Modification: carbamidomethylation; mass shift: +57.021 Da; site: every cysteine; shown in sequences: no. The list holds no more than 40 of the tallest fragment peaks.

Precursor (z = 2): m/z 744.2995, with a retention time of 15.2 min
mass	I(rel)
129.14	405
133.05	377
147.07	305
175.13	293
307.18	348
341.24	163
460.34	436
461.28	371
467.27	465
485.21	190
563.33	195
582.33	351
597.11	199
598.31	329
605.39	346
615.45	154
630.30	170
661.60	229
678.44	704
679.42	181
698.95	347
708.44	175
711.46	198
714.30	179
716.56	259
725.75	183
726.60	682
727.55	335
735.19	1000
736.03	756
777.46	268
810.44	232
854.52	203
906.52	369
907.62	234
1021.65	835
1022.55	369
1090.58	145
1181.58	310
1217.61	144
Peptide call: NRYEDVEDCCK, probability 99%
Modifications: only the fixed ones; Calculated mass: 1486.5817 Da; Error: +1.9 ppm; Share of listed intensity explained: 51%; Bonds covered: 8 of 10; Taxon: Toxoplasma gondii; Order not fixed by the main ion series: N1-R2, Y3-E4
Peak assignments: 129.14 is y1-H2O, 147.07 is y1, 307.18 is y2, 467.27 is y3, 563.33 is b4, 582.33 is y4, 678.44 is b5, 679.42 is b5 13C, 711.46 is y5, 735.19 is precursor-H2O²⁺, 777.46 is b6, 810.44 is y6, 906.52 is b7, 907.62 is b7 13C, 1021.65 is b8, 1022.55 is b8 13C, 1181.58 is b9, 1217.61 is y9

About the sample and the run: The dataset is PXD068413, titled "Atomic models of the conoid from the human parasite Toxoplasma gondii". Sample from Toxoplasma gondii. Digest: trypsin. The spectra were recorded on Orbitrap Eclipse. Low-resolution MS/MS; allow 0.5 m/z on fragment masses.